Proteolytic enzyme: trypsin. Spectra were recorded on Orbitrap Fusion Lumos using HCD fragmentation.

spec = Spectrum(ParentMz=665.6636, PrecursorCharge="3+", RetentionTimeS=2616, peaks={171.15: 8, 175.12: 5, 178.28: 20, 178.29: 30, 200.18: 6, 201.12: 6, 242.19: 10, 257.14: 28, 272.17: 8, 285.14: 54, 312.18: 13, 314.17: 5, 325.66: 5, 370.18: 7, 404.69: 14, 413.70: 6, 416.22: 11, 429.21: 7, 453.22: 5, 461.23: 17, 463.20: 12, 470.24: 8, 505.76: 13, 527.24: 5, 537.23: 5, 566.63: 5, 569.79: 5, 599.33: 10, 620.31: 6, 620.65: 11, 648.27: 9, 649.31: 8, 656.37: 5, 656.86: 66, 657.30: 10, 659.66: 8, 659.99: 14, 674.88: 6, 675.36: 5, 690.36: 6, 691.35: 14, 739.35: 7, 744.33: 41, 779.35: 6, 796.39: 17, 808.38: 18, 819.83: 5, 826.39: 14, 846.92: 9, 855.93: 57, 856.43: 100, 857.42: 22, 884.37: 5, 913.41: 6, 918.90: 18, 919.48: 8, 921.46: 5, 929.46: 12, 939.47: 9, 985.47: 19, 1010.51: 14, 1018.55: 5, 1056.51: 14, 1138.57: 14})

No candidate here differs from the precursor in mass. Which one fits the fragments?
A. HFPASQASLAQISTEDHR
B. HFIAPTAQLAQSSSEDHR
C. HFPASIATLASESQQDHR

The peptide is HFPASQASLAQISTEDHR (A). b and y ions with a match: 22 for A, 5 for B and 6 for C.

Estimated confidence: confident, 99%
Fragment ions: 175.12 [y1], 312.18 [y2], 657.30 [y5], 744.33 [y6], 857.42 [y7], 429.21 [y7++], 985.47 [y8], 1056.51 [y9], 855.93 [y16++], 929.46 [y17++], 285.14 [b2], 453.22 [b4], 739.35 [b7], 370.18 [b7++], 826.39 [b8], 413.70 [b8++], 939.47 [b9], 470.24 [b9++], 1010.51 [b10], 505.76 [b10++], 1138.57 [b11], 569.79 [b11++], 846.92 [y16-H2O++], 325.66 [b6-H2O++], 808.38 [b8-H2O], 404.69 [b8-H2O++], 921.46 [b9-H2O], 461.23 [b9-H2O++], 257.14 [a2], 659.66 [p-H2O+++], 201.12 [int. SL], 659.99 [p-H2O+++ M+1], 856.43 [y16++ M+1]